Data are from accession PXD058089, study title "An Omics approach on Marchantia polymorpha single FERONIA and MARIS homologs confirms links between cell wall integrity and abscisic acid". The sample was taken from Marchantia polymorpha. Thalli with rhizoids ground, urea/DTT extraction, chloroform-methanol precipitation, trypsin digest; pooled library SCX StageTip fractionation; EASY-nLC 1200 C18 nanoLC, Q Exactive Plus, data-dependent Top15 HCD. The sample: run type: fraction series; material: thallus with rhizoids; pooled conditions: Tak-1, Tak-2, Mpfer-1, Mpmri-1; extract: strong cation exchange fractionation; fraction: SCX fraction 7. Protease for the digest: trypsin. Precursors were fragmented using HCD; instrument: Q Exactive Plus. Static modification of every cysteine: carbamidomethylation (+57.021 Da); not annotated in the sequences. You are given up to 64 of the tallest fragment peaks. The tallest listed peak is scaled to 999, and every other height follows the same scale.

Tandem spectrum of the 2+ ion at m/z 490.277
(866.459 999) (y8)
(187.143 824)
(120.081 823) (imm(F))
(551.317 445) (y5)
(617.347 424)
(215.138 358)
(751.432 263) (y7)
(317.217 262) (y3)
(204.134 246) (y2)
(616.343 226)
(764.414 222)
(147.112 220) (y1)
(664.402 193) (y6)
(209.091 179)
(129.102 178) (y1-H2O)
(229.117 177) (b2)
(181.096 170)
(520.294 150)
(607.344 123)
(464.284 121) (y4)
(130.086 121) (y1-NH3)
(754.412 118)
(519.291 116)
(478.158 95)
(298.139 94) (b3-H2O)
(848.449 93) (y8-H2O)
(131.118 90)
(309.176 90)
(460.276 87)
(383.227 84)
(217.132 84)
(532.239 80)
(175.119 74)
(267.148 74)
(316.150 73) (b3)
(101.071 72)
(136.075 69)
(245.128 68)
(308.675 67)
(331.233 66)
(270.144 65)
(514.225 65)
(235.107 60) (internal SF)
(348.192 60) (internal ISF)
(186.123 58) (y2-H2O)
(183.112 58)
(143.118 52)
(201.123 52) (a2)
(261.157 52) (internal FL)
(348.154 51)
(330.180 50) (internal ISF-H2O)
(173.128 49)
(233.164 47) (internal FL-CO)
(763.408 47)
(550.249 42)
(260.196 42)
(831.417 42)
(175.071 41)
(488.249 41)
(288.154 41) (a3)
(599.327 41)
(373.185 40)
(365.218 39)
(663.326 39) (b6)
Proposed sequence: LN(+0.98)SISFLGK (0.99)
Mods: deamidation on N2
Formula: C45H74N10O14
Calculated mass: 978.5386 Da
Matched intensity: 50%
Bonds covered: 8 of 8
Source protein: Photosynthesis system II assembly factor Ycf48/Hcf136-like domain-containing protein (AXG93_2278s1110, A0A176WI58)
Protein positions: 180-188
Precursor neutral mass: 978.539 Da